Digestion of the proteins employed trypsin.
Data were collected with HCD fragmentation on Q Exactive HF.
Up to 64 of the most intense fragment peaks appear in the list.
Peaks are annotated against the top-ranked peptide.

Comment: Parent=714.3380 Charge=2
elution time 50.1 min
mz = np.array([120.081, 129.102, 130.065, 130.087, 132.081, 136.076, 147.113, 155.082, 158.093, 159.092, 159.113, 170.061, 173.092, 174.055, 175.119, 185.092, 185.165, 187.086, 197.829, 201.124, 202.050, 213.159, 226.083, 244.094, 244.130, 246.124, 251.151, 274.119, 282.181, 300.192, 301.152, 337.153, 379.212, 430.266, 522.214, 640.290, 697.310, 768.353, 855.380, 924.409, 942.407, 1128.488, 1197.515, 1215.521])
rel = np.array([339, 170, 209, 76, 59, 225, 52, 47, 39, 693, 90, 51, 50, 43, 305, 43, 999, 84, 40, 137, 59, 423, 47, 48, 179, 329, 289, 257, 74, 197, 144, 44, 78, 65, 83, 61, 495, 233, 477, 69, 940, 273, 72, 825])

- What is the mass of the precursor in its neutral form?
  Taking the proton mass 1.00728 off the m/z and then multiplying by 2 gives 1426.661 Da.

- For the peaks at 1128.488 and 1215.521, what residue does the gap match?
  They sit 87.033 apart, and that matches serine (S) (residue mass 87.032).

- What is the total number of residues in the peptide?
  The peptide has 13 residues.

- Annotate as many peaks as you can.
  - 175.119: y1+
- 379.212: y3+
- 640.290: y5+
- 697.310: y6+
- 768.353: y7+
- 855.380: y8+
- 942.407: y9+
- 1128.488: y10+
- 1215.521: y11+
- 213.159: b2+
- 300.192: b3+
- 158.093: y1-NH3+
- 522.214: y4-NH3+
- 924.409: y9-H2O+
- 1197.515: y11-H2O+
- 282.181: b3-H2O+
- 185.165: a2+
- 201.124: int(IS)
- 246.124: int(SW-CO)
- 274.119: int(SW)
- 120.081: immonium F
- 159.092: immonium W

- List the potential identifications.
  VISWSSAGTC[Carbamidomethyl]GFR 99%

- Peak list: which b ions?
  b2 and b3.

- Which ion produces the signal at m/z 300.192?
  The signal at m/z 300.192 corresponds to b3+, namely the first 3 residues (VIS), charge 1+.